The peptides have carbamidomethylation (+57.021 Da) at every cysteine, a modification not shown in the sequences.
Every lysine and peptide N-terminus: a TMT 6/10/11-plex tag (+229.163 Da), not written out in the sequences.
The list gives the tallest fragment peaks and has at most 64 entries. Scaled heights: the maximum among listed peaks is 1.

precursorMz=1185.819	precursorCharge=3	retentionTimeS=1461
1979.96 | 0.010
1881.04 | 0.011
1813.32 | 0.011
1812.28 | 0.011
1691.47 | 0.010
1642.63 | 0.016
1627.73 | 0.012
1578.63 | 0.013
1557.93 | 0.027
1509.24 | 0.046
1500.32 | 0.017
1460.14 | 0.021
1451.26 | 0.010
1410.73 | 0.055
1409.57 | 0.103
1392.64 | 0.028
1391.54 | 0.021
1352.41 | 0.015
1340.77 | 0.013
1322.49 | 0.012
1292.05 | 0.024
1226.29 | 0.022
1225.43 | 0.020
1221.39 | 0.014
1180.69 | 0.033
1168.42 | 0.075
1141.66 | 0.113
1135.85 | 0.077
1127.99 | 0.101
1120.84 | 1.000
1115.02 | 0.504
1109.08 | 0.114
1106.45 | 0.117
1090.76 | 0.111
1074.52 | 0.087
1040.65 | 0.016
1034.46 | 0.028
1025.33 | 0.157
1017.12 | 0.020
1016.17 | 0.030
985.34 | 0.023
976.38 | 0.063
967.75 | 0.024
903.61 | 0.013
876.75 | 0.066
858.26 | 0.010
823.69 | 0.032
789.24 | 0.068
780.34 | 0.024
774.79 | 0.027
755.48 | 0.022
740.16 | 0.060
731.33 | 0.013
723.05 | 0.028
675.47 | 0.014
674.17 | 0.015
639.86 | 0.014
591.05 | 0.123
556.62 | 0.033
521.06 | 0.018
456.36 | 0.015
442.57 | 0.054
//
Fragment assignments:
- 556.62: b8++
- 591.05: b9-H3PO4++
- 723.05: b11-H3PO4++
- 755.48: b5
- 780.34: b12-H3PO4++
- 789.24: y6
- 823.69: b13-H3PO4++
- 967.75: b15-H3PO4++
- 1025.33: b16-H3PO4++
- 1090.76: y18++ or y19-H3PO4++
- 1106.45: y9
- 1168.42: b18++
- 1180.69: b9-H3PO4
- 1225.43: b19++
- 1391.54: y12-H2O
- 1409.57: y12
- 1410.73: y12 iso1
- 1460.14: y25-H3PO4++
Sequences that fit:
1. LVPSEREAS[+79.9663]PS[+79.9663]NSCQDSTDTESNNEEQR [toss-up]
2. LVPSEREAS[+79.9663]PSNS[+79.9663]CQDSTDTESNNEEQR [long shot]
Too few site-determining ions to place the modification firmly.
Protein: DNA-binding protein Ikaros (IKZF1, Q13422)
Protein positions: 381-408

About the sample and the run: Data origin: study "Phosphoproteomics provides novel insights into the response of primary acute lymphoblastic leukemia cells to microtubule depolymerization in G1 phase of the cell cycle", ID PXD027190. The biological material was derived from Homo sapiens. The sample: strain: ALL-5 primary acute lymphoblastic leukemia cells; material: cells (G1 phase, elutriated); health: acute lymphoblastic leukemia; medium: Iscove's Modified Dulbecco's Medium with supplements; extract: phosphopeptide enriched (TiO2 and Fe-NTA). The proteins had been digested by trypsin. Acquisition was done on Orbitrap Fusion Lumos. Expect fragment mass errors of up to 0.5 m/z.